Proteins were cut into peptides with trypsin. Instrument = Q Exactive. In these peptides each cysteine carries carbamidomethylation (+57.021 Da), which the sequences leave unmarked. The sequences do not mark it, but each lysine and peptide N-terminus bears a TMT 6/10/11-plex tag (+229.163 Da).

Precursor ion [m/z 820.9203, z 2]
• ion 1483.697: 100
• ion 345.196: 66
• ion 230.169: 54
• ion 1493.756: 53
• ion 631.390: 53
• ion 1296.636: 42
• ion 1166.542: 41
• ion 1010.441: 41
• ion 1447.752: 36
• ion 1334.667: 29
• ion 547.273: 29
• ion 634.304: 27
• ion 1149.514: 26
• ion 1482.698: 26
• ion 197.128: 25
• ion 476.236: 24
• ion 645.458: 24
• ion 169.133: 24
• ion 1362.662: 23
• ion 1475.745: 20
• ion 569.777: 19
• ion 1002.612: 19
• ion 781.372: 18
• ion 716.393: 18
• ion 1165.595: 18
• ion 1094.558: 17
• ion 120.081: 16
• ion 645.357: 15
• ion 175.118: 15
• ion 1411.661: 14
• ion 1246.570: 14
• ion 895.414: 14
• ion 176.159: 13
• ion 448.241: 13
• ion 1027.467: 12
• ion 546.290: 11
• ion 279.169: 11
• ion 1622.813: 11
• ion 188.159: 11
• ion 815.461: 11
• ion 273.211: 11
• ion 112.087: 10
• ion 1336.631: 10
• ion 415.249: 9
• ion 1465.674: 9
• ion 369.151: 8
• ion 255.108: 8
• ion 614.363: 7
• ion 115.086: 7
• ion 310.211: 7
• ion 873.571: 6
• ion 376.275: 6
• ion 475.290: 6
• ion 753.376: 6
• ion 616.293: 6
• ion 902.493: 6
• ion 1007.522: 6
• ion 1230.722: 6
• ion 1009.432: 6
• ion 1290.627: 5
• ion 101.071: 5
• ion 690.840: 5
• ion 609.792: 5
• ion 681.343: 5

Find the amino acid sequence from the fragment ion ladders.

Neutral precursor mass: 1639.826 Da, from m/z 820.9203 at charge 2+.

From the C-terminus, the y series, with water plus one proton (19.018) as its origin:
y2 279.169: +260.151 = a gap consistent with F + L/I
y4 475.290: +196.121 = a gap consistent with P + V
y5 631.390: +156.100 = R
y(n) 1007.522: +376.132 = an unread stretch
y(n) 1094.558: +87.036 = S
y(n) 1165.595: +71.037 = A
y(n) 1296.636: +131.041 = M
Beyond the last y ion, up to the whole peptide (MH+): 344.20 = D with the terminal +229.16

With a proton (1.007) as the starting point, the b ladder from the N-terminus reads:
b1 345.196: +344.189 = D with the terminal +229.16
b2 476.236: +131.040 = M
b3 547.273: +71.037 = A
b4 634.304: +87.031 = S
b5 781.372: +147.068 = F
b6 895.414: +114.042 = N
b7 1010.441: +115.027 = D
b8 1166.542: +156.101 = R
b10 1362.662: +196.120 = a gap consistent with P + V
b11 1475.745: +113.083 = L/I
Difference between MH+ less water and the last b ion: 147.08 = F

That gives DMASFNDR(196.120 Da)LF; these steps do not settle the rest. L = Leu or Ile.

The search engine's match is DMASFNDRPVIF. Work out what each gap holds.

196.120 Da is PV, whose residues add up to 196.121.
Whole peptide: calculated 1639.823 Da, measured 1639.826.

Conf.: 99%
Fragment annotation: 279.169: y2+ +IF; 475.290: y4+ +PV; 631.390: y5+ +R; 1007.522: y8+ +FND; 1094.558: y9+ +S; 1165.595: y10+ +A; 1296.636: y11+ +M; 345.196: b1+ +D; 476.236: b2+ +M; 547.273: b3+ +A; 634.304: b4+ +S; 781.372: b5+ +F; 895.414: b6+ +N; 1010.441: b7+ +D; 1166.542: b8+ +R; 1362.662: b10+ +PV; 1475.745: b11+ +I; 614.363: y5-NH3+; 616.293: b4-H2O+; 1149.514: b8-NH3+; 1246.570: b9-NH3+; 448.241: a2+; 753.376: a5+; 1334.667: a10+; 1447.752: a11+; 169.133: PV-CO internal; 197.128: PV internal; 310.211: PVI internal; 112.087: immonium R-NH3; 120.081: immonium F; 230.169: whole tag